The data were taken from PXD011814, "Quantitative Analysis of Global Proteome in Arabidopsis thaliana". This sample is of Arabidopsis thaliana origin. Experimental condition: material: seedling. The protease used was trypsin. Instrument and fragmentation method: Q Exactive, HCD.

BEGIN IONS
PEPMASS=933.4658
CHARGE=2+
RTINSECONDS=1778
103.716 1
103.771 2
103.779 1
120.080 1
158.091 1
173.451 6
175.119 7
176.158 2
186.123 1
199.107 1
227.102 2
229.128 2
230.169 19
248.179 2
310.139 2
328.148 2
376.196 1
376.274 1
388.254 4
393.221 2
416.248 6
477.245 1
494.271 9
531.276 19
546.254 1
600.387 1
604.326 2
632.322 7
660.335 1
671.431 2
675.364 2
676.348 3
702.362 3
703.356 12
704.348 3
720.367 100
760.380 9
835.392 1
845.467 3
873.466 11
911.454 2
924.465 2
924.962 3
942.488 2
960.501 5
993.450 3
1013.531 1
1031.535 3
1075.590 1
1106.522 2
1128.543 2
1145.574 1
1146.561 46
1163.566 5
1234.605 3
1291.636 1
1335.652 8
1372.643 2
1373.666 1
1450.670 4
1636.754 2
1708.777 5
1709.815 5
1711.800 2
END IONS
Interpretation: [+229.1629]-WDTAGLSADPETFAR [99%]
Mods: a TMT 6/10/11-plex tag on the N-terminus
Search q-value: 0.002
Observed mass: 1864.917 Da
Specificity: one end was not made by the enzyme
What each peak is: 120.080 (Imm-F), 158.091 (y1-17), 175.119 (y1), 199.107 (int. PE-28), 227.102 (int. PE), 229.128 (y2-17), 230.169 (cleaved tag), 310.139 (int. PET-18), 328.148 (int. PET), 376.196 (y3-17), 388.254 (a1), 393.221 (y3), 416.248 (b1), 477.245 (y4-17), 494.271 (y4), 531.276 (b2), 546.254 (int. PETFA), 604.326 (a3), 632.322 (b3), 675.364 (a4), 702.362 (y6-18), 703.356 (b4), 720.367 (y6), 760.380 (b5), 835.392 (y7), 845.467 (a6), 873.466 (b6), 924.465 (p-18^2+), 924.962 (p-18^2+ 13C), 942.488 (b7-18), 960.501 (b7), 993.450 (y9), 1013.531 (b8-18), 1031.535 (b8), 1128.543 (b9-18), 1146.561 (b9), 1163.566 (y11), 1234.605 (y12), 1335.652 (y13), 1372.643 (b11), 1450.670 (y14)